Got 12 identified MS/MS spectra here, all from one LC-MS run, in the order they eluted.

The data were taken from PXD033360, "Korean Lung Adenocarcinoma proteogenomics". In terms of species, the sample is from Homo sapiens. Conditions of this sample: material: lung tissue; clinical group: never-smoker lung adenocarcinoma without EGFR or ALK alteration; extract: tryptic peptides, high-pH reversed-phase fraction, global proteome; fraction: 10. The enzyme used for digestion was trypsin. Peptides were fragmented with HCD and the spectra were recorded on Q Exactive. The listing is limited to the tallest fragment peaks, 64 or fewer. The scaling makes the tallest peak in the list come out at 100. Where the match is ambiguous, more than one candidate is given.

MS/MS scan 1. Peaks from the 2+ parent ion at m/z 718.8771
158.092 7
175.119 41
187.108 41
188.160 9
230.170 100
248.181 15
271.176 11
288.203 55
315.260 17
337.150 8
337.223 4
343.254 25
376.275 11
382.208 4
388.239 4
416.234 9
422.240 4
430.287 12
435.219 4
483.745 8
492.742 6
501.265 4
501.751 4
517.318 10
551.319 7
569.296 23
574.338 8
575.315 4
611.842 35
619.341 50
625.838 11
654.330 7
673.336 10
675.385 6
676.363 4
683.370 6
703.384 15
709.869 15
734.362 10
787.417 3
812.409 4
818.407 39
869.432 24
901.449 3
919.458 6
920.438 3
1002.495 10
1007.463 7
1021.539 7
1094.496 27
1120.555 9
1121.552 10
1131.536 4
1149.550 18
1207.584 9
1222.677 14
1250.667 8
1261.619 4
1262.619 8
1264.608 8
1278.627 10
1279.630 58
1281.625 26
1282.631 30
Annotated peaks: 175.119 y1, 288.203 y2, 619.341 y5, 734.362 y6, 920.438 y8, 1007.463 y9, 1094.496 y10, 343.254 b1, 430.287 b2, 517.318 b3, 574.338 b4, 703.384 b5, 818.407 b6, 919.458 b7, 1149.550 b9, 1262.619 b10, 158.092 y1-NH3, 271.176 y2-NH3, 501.265 y4-NH3, 901.449 b7-H2O, 1002.495 b8-H2O, 1131.536 b9-H2O, 315.260 a1, 675.385 a5, 1121.552 a9, 709.869 prec-H2O++, 230.170 cleaved tag
Peptide matches:
- (tmt)-LSSGEDTTELR | firm
Modifications: a TMT 6/10/11-plex tag on the N-terminus
Formula: C56[13C]4H102N15[15N]O24
From protein: RNA-binding protein 27 (RBM27, Q9P2N5)
Organism: Homo sapiens

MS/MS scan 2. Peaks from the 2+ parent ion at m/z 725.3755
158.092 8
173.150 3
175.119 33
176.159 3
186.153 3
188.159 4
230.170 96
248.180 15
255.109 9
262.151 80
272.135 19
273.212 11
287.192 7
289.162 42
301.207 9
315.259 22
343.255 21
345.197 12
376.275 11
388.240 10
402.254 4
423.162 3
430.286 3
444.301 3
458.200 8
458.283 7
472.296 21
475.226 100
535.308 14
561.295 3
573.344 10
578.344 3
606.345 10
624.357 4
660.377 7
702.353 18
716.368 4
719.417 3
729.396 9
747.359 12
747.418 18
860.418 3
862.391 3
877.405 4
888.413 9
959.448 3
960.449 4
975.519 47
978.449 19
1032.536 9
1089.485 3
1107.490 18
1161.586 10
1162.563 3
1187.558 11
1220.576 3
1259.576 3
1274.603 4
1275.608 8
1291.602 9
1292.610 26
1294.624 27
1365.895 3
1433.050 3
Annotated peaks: 175.119 y1, 289.162 y2, 475.226 y4, 877.405 y8, 978.449 y9, 1107.490 y10, 343.255 b1, 472.296 b2, 573.344 b3, 660.377 b4, 975.519 b7, 1032.536 b8, 1161.586 b9, 158.092 y1-NH3, 272.135 y2-NH3, 458.200 y4-NH3, 1089.485 y10-H2O, 729.396 b5-H2O, 315.259 a1, 444.301 a2, 716.368 prec-H2O++, 230.170 cleaved tag
Peptide matches:
- (tmt)-IETSSLDGENR | firm
Modifications: a TMT 6/10/11-plex tag on the N-terminus
Formula: C56[13C]4H101N16[15N]O24
From protein: Nidogen-2 (NID2, Q14112)
Organism: Homo sapiens

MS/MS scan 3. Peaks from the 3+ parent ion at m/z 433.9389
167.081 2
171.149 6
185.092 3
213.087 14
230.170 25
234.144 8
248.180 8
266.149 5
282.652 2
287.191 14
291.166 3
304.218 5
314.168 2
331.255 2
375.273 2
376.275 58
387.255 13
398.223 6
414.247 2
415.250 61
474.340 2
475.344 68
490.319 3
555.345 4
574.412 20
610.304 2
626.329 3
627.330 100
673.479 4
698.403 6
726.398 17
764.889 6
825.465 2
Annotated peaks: 376.275 y1, 475.344 y2, 574.412 y3, 673.479 y4, 287.191 b1, 415.250 b2, 627.330 b4, 726.398 b5, 825.465 b6, 398.223 b2-NH3, 610.304 b4-NH3, 387.255 a2, 698.403 a5, 185.092 internal-PD-CO, 213.087 internal-PD, 314.168 internal-DVV, 230.170 cleaved tag
Peptide matches:
- (tmt)-GQPDVVVK(tmt) | firm
Modifications: a TMT 6/10/11-plex tag on the N-terminus and a TMT 6/10/11-plex tag on K8
Formula: C53[13C]8H104N12[15N]2O16
From protein: Acetyl-CoA acetyltransferase, mitochondrial (ACAT1, P24752)
Organism: Homo sapiens

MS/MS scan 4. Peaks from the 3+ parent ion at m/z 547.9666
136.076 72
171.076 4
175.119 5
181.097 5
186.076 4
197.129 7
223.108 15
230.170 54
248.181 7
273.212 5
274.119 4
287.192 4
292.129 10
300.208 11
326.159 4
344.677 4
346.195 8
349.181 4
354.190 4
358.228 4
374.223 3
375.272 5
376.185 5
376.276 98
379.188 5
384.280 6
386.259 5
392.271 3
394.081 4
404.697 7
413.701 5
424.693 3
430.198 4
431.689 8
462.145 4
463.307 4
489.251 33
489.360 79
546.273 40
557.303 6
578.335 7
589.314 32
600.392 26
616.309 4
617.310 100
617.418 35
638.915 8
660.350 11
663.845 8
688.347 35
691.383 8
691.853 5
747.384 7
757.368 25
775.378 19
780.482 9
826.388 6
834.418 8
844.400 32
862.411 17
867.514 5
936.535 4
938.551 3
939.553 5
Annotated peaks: 376.276 y1, 489.360 y2, 617.418 y3, 780.482 y4, 867.514 y5, 287.192 b1, 374.223 b2, 489.251 b3, 546.273 b4, 617.310 b5, 688.347 b6, 775.378 b7, 862.411 b8, 600.392 y3-NH3, 936.535 y6-H2O, 757.368 b7-H2O, 844.400 b8-H2O, 589.314 a5, 660.350 a6, 747.384 a7, 834.418 a8, 292.129 internal-YQ, 136.076 imm. Y, 230.170 cleaved tag
Peptide matches:
- (tmt)-GSDGAASSYQLK(tmt) | firm
Modifications: a TMT 6/10/11-plex tag on the N-terminus and a TMT 6/10/11-plex tag on K12
Formula: C65[13C]8H118N16[15N]2O24
From protein: Dynactin subunit 1 (DCTN1, Q14203)
Organism: Homo sapiens

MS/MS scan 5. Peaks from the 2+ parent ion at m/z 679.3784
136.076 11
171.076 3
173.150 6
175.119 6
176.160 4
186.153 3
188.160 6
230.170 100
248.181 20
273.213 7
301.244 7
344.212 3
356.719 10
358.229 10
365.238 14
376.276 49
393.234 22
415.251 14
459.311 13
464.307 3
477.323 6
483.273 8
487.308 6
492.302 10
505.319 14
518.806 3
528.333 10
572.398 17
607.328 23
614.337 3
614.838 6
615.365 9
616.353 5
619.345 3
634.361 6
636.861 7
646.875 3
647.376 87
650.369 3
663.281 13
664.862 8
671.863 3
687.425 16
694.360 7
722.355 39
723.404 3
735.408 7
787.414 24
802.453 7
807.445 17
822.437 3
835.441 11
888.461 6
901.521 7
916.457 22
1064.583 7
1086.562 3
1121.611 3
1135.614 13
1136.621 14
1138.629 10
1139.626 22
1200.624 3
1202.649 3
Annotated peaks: 376.276 y1, 393.234 b1, 492.302 b2, 607.328 b3, 722.355 b4, 835.441 b5, 459.311 y2-CH4SO, 572.398 y3-CH4SO, 687.425 y4-CH4SO, 802.453 y5-CH4SO, 901.521 y6-CH4SO, 365.238 a1, 464.307 a2, 694.360 a4, 807.445 a5, 647.376 prec-CH4SO++, 136.076 imm. Y, 230.170 cleaved tag
Peptide matches:
- (tmt)-YVDDIM(ox)K(tmt) | firm
Modifications: a TMT 6/10/11-plex tag on the N-terminus, oxidation on M6 and a TMT 6/10/11-plex tag on K7
Formula: C55[13C]8H102N10[15N]2O18S
From protein: ELMO domain-containing protein 2 (ELMOD2, Q8IZ81)
Organism: Homo sapiens

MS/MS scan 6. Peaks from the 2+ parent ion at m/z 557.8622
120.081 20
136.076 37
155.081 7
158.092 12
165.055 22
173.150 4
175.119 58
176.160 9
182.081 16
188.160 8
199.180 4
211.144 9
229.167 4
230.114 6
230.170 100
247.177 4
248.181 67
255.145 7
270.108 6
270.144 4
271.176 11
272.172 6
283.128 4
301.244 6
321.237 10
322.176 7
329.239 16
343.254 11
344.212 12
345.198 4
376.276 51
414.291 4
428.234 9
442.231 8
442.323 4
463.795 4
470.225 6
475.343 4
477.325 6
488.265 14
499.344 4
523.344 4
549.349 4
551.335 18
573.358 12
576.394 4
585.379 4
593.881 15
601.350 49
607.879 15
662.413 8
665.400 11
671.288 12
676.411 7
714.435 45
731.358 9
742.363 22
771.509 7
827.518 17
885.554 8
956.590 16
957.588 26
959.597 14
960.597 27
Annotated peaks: 175.119 y1, 771.509 y7, 344.212 b1, 488.265 b3, 601.350 b4, 714.435 b5, 827.518 b6, 158.092 y1-NH3, 271.176 y2-NH3, 573.358 a4, 549.349 prec-NH3++, 230.170 cleaved tag
Peptide matches:
- (tmt)-NSGIIILR | firm
Modifications: a TMT 6/10/11-plex tag on the N-terminus
Formula: C47[13C]4H92N13[15N]O13
From protein: Copine-2 (CPNE2, Q96FN4)
Organism: Homo sapiens

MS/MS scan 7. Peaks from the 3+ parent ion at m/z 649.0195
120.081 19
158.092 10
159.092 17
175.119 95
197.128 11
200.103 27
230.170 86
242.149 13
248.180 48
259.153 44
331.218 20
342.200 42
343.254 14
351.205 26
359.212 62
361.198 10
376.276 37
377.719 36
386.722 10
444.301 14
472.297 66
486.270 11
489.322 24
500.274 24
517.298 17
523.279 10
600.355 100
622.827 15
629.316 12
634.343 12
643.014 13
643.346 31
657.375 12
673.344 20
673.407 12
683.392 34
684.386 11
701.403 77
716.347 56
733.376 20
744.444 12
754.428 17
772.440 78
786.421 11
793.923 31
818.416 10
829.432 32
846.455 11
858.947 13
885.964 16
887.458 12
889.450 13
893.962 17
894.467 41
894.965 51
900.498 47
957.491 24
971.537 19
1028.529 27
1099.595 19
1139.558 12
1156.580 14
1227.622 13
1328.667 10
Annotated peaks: 175.119 y1, 331.218 y2, 517.298 y3, 259.153 y3++, 733.376 y5, 846.455 y6, 523.279 y8++, 622.827 y10++, 673.344 y11++, 793.923 y13++, 359.212 b1, 472.297 b2, 600.355 b3, 701.403 b4, 772.440 b5, 900.498 b6, 971.537 b7, 1099.595 b8, 885.964 b13++, 158.092 y1-NH3, 500.274 y3-NH3, 629.316 y4-NH3, 716.347 y5-NH3, 829.432 y6-NH3, 957.491 y7-NH3, 1028.529 y8-NH3, 1156.580 y9-NH3, 1227.622 y10-NH3, 1328.667 y11-NH3, 683.392 b4-H2O, 754.428 b5-H2O, 444.301 a2, 673.407 a4, 744.444 a5, 643.014 prec-H2O+++, 643.346 prec-NH3+++, 200.103 internal-AQ, 242.149 internal-LQ, 159.092 imm. W, 230.170 cleaved tag
Peptide matches:
- (tmt)-ELQTAQAQLSEWRR | firm
Modifications: a TMT 6/10/11-plex tag on the N-terminus
Formula: C81[13C]4H138N25[15N]O26
From protein: Myosin-14 (MYH14, Q7Z406)
Organism: Homo sapiens

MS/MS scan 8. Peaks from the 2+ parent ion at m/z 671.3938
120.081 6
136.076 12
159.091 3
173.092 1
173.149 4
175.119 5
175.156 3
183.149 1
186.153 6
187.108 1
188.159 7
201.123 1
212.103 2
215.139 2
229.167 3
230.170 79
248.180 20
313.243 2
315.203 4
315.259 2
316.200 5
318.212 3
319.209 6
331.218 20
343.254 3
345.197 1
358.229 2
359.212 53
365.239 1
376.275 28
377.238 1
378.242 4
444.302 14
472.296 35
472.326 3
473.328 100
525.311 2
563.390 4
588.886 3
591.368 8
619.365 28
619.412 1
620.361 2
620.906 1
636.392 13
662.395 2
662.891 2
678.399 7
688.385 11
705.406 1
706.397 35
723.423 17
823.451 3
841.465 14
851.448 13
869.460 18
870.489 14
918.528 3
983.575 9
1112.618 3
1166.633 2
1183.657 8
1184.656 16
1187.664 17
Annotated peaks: 376.275 y1, 473.328 y2, 636.392 y3, 723.423 y4, 870.489 y5, 983.575 y6, 359.212 b1, 472.296 b2, 619.365 b3, 706.397 b4, 869.460 b5, 705.406 y4-H2O, 688.385 b4-H2O, 851.448 b5-H2O, 331.218 a1, 444.302 a2, 591.368 a3, 678.399 a4, 841.465 a5, 662.395 prec-H2O++, 120.081 imm. F, 136.076 imm. Y, 230.170 cleaved tag, 662.891 prec-H2O++ iso1
Peptide matches:
- (tmt)-ELFSYPK(tmt) | firm
Modifications: a TMT 6/10/11-plex tag on the N-terminus and a TMT 6/10/11-plex tag on K7
Formula: C59[13C]8H102N10[15N]2O16
From protein: Protein mono-ADP-ribosyltransferase PARP4 (PARP4, Q9UKK3)
Organism: Homo sapiens

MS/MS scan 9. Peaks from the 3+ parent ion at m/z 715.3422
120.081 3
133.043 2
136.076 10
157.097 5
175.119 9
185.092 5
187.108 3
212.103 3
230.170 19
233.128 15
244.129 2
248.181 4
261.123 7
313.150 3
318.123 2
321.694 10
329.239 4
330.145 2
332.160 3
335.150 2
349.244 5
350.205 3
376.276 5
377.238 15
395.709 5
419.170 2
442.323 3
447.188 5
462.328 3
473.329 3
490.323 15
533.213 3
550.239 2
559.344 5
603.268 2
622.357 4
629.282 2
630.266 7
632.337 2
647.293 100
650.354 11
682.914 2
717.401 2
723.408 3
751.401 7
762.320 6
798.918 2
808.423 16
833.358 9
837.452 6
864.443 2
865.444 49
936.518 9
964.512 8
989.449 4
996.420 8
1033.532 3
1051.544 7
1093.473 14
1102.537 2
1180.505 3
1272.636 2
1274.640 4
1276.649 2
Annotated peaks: 175.119 y1, 335.150 y2, 550.239 y4, 647.293 y5, 762.320 y6, 833.358 y7, 996.420 y8, 1093.473 y9, 1180.505 y10, 377.238 b1, 490.323 b2, 650.354 b3, 751.401 b4, 808.423 b5, 865.444 b6, 964.512 b7, 1051.544 b8, 318.123 y2-NH3, 419.170 y3-NH3, 533.213 y4-NH3, 629.282 y5-H2O, 630.266 y5-NH3, 632.337 b3-H2O, 1033.532 b8-H2O, 349.244 a1, 462.328 a2, 622.357 a3, 723.408 a4, 837.452 a6, 936.518 a7, 157.097 internal-GV, 185.092 internal-SP, 187.108 internal-VS, 212.103 internal-PN, 233.128 internal-PY-CO, 244.129 internal-GVS, 261.123 internal-PY, 313.150 internal-PNT, 332.160 internal-PYA, 447.188 internal-PYAD, 120.081 imm. F, 133.043 imm. C(cam), 136.076 imm. Y, 230.170 cleaved tag
Peptide matches:
- (tmt)-FLC(cam)TGGVSPYADPNTC(cam)R | firm
Modifications: a TMT 6/10/11-plex tag on the N-terminus, carbamidomethylation on C3 and carbamidomethylation on C16
Formula: C89[13C]4H143N24[15N]O29S2
From protein: Complement factor B (CFB, P00751)
Organism: Homo sapiens

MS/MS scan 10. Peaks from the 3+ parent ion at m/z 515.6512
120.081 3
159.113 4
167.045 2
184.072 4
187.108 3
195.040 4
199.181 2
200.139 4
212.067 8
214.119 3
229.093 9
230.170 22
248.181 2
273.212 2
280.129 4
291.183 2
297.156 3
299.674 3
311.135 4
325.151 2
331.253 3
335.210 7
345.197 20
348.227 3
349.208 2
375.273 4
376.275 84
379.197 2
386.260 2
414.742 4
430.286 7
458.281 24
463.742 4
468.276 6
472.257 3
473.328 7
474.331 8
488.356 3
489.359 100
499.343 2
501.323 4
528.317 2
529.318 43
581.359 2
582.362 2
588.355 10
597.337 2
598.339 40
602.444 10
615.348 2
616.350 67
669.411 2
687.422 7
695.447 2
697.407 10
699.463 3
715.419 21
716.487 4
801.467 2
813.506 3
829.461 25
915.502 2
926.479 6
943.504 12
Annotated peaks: 376.275 y1, 489.359 y2, 602.444 y3, 716.487 y4, 345.197 b1, 458.281 b2, 529.318 b3, 616.350 b4, 715.419 b5, 829.461 b6, 943.504 b7, 699.463 y4-NH3, 813.506 y5-NH3, 598.339 b4-H2O, 697.407 b5-H2O, 926.479 b7-NH3, 430.286 a2, 501.323 a3, 588.355 a4, 687.422 a5, 801.467 a6, 159.113 internal-SV-CO, 187.108 internal-SV, 214.119 internal-VN, 229.093 internal-NN, 230.170 cleaved tag
Peptide matches:
- (tmt)-DLASVNNLLK(tmt) | firm
Modifications: a TMT 6/10/11-plex tag on the N-terminus and a TMT 6/10/11-plex tag on K10
Formula: C63[13C]8H123N15[15N]2O20
From protein: Spectrin alpha chain, non-erythrocytic 1 (SPTAN1, Q13813)
Organism: Homo sapiens

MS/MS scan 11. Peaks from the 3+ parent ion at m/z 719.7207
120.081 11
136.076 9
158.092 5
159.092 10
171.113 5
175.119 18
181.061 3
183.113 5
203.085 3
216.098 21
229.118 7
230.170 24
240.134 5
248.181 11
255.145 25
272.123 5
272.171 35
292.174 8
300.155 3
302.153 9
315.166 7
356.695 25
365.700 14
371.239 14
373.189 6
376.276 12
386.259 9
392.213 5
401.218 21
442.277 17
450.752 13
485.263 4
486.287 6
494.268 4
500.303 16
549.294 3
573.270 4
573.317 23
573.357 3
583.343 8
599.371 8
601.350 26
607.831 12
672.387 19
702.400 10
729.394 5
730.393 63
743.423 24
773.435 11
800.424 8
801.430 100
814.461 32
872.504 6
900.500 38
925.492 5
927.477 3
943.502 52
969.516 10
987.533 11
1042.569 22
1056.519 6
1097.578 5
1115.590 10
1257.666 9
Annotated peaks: 175.119 y1, 272.171 y2, 371.239 y3, 442.277 y4, 573.317 y5, 672.387 y6, 743.423 y7, 814.461 y8, 943.502 y9, 1042.569 y10, 1257.666 y12, 386.259 b2, 500.303 b3, 601.350 b4, 730.393 b5, 801.430 b6, 900.500 b7, 987.533 b8, 1115.590 b9, 158.092 y1-NH3, 255.145 y2-NH3, 925.492 y9-H2O, 927.477 y18-NH3++, 583.343 b4-H2O, 969.516 b8-H2O, 1097.578 b9-H2O, 573.357 a4, 702.400 a5, 773.435 a6, 872.504 a7, 171.113 internal-AV, 203.085 internal-MA, 216.098 internal-NT, 229.118 internal-VE, 272.123 internal-EAA, 300.155 internal-EAV, 302.153 internal-AVM, 315.166 internal-VNT, 373.189 internal-AAVM, 230.170 cleaved tag
Peptide matches:
- (tmt)-GVNTEAVSQVEAAVMAVPR | firm
Modifications: a TMT 6/10/11-plex tag on the N-terminus
Formula: C89[13C]4H158N25[15N]O30S
From protein: KN motif and ankyrin repeat domain-containing protein 1 (KANK1, Q14678)
Organism: Homo sapiens

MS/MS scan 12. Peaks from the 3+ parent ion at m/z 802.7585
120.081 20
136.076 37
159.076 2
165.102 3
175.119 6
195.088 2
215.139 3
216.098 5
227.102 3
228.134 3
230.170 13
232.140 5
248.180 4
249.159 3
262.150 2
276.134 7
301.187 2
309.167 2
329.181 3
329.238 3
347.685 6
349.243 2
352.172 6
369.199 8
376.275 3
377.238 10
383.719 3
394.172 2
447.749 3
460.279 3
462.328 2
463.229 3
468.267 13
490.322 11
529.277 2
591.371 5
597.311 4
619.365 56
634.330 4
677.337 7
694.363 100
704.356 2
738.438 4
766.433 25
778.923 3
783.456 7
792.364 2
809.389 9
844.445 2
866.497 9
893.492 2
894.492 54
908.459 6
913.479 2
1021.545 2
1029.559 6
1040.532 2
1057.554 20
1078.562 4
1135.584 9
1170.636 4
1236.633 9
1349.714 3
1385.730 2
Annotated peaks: 175.119 y1, 232.140 y2, 369.199 y3, 468.267 y4, 597.311 y5, 694.363 y6, 347.685 y6++, 809.389 y7, 908.459 y8, 1021.545 y9, 1078.562 y10, 1135.584 y11, 1236.633 y12, 1349.714 y13, 377.238 b1, 490.322 b2, 619.365 b3, 766.433 b4, 894.492 b5, 1057.554 b6, 1170.636 b7, 1385.730 b10, 352.172 y3-NH3, 677.337 y6-NH3, 792.364 y7-NH3, 1040.532 b6-NH3, 349.243 a1, 462.328 a2, 591.371 a3, 738.438 a4, 866.497 a5, 1029.559 a6, 159.076 internal-TG, 195.088 internal-HG, 215.139 internal-LT, 216.098 internal-TGG, 227.102 internal-PE, 228.134 internal-GGL, 276.134 internal-FQ, 329.181 internal-LTGG, 463.229 internal-PEVH, 120.081 imm. F, 136.076 imm. Y, 230.170 cleaved tag
Peptide matches:
- (tmt)-FLEFQYLTGGLVDPEVHGR | firm
Modifications: a TMT 6/10/11-plex tag on the N-terminus
Formula: C109[13C]4H169N26[15N]O31
From protein: Desmoplakin (DSP, P15924)
Organism: Homo sapiens